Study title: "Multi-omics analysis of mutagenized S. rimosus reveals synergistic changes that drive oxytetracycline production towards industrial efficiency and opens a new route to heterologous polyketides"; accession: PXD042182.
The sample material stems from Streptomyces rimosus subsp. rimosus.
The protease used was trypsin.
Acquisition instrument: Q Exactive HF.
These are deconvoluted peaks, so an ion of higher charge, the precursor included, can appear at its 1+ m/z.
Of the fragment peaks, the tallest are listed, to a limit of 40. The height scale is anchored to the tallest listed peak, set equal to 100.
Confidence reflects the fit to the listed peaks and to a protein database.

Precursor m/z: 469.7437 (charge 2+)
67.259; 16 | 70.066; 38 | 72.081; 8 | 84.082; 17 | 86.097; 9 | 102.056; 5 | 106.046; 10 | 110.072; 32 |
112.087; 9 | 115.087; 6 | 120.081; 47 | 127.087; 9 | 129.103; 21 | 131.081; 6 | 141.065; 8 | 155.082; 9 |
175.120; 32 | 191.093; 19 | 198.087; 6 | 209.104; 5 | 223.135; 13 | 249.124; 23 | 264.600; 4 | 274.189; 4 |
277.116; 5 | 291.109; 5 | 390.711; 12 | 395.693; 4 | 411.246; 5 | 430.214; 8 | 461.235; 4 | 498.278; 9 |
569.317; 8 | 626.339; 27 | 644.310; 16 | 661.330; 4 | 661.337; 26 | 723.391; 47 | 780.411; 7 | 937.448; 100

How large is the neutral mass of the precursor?
Using (m/z − 1.00728) × 2, the mass is 937.473 Da.

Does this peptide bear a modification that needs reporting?
The answer is no.

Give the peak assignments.
Imm-P at 70.07, Imm-V at 72.08, Imm-H at 110.07, Imm-R-17 at 112.09, a2 at 131.08, b2-18 at 141.07, y1 at 175.12, b3-18 at 198.09, y2 at 274.19, y8(2+) at 390.71, y3 at 411.25, precursor-17(2+) at 461.24, y4 at 498.28, y5 at 569.32, y6 at 626.34, y7 at 723.39, y8 at 780.41

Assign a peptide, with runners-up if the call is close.
GTGPGASHVR (0.99)

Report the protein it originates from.
Hydrogenobyrinate a,c-diamide synthase (cobB1, A0ABY3YWY3), residues 255 to 264.

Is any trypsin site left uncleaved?
None were missed.